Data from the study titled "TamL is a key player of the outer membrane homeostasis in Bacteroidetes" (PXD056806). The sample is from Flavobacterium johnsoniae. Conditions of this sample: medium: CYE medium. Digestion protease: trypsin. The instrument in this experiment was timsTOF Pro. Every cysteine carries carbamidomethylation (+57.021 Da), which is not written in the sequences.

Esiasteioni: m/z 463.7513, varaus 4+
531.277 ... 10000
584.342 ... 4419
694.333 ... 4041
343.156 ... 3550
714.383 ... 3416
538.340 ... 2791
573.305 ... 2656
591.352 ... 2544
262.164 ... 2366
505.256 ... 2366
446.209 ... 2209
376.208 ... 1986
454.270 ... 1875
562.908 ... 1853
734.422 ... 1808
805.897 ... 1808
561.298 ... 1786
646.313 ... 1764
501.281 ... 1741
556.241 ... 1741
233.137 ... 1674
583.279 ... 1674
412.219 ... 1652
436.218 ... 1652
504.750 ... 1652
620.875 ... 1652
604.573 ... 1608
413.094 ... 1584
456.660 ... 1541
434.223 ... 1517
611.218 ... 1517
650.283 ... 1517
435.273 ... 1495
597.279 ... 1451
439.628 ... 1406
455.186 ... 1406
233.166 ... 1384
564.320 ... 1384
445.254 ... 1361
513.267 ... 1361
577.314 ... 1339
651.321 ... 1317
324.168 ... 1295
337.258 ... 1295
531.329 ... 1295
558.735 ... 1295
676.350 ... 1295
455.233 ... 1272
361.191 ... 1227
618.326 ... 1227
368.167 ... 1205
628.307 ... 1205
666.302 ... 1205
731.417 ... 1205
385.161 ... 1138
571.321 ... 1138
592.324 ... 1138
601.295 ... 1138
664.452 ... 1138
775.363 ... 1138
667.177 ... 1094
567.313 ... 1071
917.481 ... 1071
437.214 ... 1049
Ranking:
- IKLNDFIADKYPGTEK | 0.90
Mods: none
Monoisotopic mass: 1850.9778 Da
Error: -0.9 ppm
Matched intensity: 30%
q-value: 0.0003
Protein: Cytochrome c-type biogenesis protein CcsB (SAMN05444388_11031, A0A1M5SLW5)
Position in protein: 357-372
Observed mass: 1850.976 Da
Identified fragments: b3-H2O+ 337.258 | y4+ 434.223 | y9++ 504.750 | y5-H2O+ 513.267 | y5+ 531.277 | y10++ 561.298 | b5-NH3+ 567.313 | b10-NH3++ 571.321 | b5+ 584.342 | y6+ 694.333 | b6-NH3+ 714.383 | b6+ 731.417 | y14++ 805.897